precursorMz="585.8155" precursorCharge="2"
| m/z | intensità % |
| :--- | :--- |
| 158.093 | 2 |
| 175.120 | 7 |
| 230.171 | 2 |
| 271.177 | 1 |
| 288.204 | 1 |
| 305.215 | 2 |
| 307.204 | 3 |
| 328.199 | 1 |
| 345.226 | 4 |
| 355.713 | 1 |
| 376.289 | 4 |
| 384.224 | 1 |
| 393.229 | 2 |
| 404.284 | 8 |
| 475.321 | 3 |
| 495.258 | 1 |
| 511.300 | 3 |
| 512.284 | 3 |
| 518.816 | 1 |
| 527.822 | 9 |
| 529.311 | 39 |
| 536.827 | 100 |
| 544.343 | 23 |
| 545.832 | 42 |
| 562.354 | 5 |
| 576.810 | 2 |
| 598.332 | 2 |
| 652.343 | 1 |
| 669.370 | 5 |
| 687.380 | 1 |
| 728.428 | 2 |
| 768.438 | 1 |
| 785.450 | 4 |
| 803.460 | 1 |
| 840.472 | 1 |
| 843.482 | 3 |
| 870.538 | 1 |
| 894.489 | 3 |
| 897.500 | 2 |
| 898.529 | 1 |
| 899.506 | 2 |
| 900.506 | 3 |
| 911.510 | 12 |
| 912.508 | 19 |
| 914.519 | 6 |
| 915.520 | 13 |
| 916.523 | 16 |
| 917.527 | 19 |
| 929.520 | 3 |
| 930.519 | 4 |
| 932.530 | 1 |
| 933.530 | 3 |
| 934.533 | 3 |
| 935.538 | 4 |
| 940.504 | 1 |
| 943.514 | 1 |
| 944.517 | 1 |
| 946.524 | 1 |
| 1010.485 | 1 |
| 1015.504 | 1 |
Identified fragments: {"175.120": "y1 +R", "288.204": "y2 +L", "345.226": "y3 +G", "529.311": "y5 +PS", "404.284": "b1 +(+304.21)-V", "475.321": "b2 +A", "158.093": "y1-NH3", "271.177": "y2-NH3", "328.199": "y3-NH3", "511.300": "y5-H2O", "512.284": "y5-NH3", "598.332": "y6-H3PO4", "669.370": "y7-H3PO4", "544.343": "b3-H3PO4", "728.428": "b5-H3PO4", "785.450": "b6-H3PO4", "898.529": "b7-H3PO4", "376.289": "a1", "536.827": "precursor-H3PO4^2", "576.810": "precursor-H2O^2", "305.215": "intact tag"}
Proposed peptide: (+304.21)-VAS(+79.97)PSGLR 0.99
Mods: a TMTpro tag on the N-terminus and phosphorylation on S3; Molecular formula: C41[13C]7H85N12[15N]2O17P; Share of listed intensity explained: 53%; Bonds covered: 6 of 7; Source protein: ATP-sensitive inward rectifier potassium channel 10 (Kcnj10, Q9JM63); Protein positions: 336-343; Species: Mus musculus; Stretches of unproven order: P4-S5

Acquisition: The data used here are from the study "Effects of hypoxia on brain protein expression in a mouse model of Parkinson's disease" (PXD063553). The sample was taken from Mus musculus. Sample conditions: strain: C57BL/6J; material: substantia nigra; extract: phosphopeptide enrichment (Fe-NTA); method: TMTpro multiplex, Orbitrap LC-MS/MS; mixed conditions: alpha-synuclein monomer or preformed fibril injection, normoxia (21% oxygen) or hypoxia (11% oxygen). The digestion used trypsin. Fragmentation was done with HCD.